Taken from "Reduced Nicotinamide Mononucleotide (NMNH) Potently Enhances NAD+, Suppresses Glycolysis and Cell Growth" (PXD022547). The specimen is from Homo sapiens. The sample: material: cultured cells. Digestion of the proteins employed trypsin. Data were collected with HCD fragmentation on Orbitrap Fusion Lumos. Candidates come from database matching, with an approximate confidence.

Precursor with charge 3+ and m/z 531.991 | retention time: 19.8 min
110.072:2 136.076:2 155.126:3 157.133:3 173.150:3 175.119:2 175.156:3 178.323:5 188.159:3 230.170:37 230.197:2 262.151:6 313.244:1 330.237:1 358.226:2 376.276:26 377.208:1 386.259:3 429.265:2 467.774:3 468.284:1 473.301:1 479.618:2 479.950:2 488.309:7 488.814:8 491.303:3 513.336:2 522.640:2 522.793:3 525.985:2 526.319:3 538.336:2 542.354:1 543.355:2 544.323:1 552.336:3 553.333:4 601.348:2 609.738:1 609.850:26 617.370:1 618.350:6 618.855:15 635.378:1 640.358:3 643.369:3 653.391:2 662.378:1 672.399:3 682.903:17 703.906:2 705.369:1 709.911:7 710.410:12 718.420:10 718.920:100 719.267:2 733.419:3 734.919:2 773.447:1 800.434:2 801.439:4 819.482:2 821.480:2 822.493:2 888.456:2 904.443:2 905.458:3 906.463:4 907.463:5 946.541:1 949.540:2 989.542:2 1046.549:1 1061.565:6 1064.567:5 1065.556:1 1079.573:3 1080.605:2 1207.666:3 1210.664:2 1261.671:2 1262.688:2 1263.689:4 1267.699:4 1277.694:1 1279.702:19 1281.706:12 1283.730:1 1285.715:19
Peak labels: y1 +K(tmt) 376.276 | y2 +D 491.303 | y4²⁺ +K(tmt)Q 488.814 | y5²⁺ +E 553.333 | b3 +MK(tmt)E 618.350 | b4²⁺ +K(tmt) 488.309 | b5²⁺ +Q 552.336 | b6²⁺ +D 609.850 | y3-H2O 601.348 | p-H2O³⁺ 525.985 | p-NH3³⁺ 526.319 | tag ion 230.170
Candidate: MK(tmt)EK(tmt)QDK(tmt)
ID confidence: probable
Chemical formula: C61[13C]12H127N14[15N]3O19S
Calculated monoisotopic mass: 1592.9528 Da
Measured neutral mass: 1592.951 Da